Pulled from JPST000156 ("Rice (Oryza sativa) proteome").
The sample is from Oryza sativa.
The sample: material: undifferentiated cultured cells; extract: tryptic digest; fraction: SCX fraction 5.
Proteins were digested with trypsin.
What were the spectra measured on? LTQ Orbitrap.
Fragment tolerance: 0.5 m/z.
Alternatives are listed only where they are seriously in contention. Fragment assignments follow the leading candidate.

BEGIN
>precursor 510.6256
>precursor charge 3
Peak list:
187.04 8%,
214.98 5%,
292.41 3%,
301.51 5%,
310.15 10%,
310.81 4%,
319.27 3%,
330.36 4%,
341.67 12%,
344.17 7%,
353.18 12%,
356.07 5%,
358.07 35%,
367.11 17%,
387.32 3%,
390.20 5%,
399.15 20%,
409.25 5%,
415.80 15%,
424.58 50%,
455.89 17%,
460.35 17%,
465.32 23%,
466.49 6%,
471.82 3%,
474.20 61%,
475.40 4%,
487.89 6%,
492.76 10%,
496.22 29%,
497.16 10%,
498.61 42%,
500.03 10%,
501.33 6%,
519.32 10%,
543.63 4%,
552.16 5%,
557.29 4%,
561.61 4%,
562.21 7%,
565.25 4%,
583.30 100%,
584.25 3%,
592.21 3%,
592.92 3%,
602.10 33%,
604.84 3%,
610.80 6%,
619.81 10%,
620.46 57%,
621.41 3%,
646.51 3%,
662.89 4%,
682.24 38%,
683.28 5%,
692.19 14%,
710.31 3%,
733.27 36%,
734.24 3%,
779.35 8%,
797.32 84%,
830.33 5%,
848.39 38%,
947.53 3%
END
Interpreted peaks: y2 +YK at 310.15; y3 +V at 409.25; y4 +S at 496.22; y5 +S at 583.30; y6 +V at 682.24; y6²⁺ at 341.67; y7 +D at 797.32; y7²⁺ at 399.15; y8²⁺ +L at 455.89; b5 at 519.32; b7 +TL at 733.27; b7²⁺ at 367.11; b8 +D at 848.39; b8²⁺ at 424.58; b9 +V at 947.53; b9²⁺ at 474.20; b12²⁺ +SSV at 610.80; y5-H2O at 565.25; y7-H2O at 779.35; b5-H2O at 501.33; b8-H2O²⁺ at 415.80; b9-H2O²⁺ at 465.32; b13²⁺ or y13-H2O²⁺ at 692.19; y4 isotope at 497.16; y5 isotope at 584.25; b7 isotope at 734.24
Proposed peptide: KGGLYTLDVSSVYK
ID confidence: confident
PTMs: none; Formula: C70H112N16O22; Explained intensity: 64%; Backbone bonds with an ion: 8 of 13; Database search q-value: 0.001; Organism: Oryza sativa; Neutral mass: 1528.855 Da; Order not fixed by the main ion series: K1-Y5, Y13-K14